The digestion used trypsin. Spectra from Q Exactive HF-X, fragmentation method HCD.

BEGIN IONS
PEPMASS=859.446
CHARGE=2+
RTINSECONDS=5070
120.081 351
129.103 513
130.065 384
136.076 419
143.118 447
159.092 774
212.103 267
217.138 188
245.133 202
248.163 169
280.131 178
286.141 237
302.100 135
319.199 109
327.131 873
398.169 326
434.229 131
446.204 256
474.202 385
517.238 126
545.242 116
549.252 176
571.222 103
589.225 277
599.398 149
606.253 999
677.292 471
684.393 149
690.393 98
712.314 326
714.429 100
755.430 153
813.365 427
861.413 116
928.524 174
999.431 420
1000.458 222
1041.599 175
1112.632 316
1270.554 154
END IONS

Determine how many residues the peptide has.
The peptide has 15 residues.

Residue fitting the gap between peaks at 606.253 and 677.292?
The match is alanine (A): gap 71.039, residue mass 71.037.

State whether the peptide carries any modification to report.
No, there is none to report.

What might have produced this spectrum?
1) MILKIDDVIAPNDFN	confident, 99%

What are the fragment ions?
606.253 y5, 327.131 int PND, 677.292 y6, 474.202 int PNDF, 120.081 immonium F, 398.169 int APND, 1112.632 b10, 589.225 y5-NH3, 245.133 b2, 217.138 a2, 280.131 y2, 1041.599 b9, 928.524 b8, 599.398 b5, 714.429 b6

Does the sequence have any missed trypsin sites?
It contains 1, located after K4.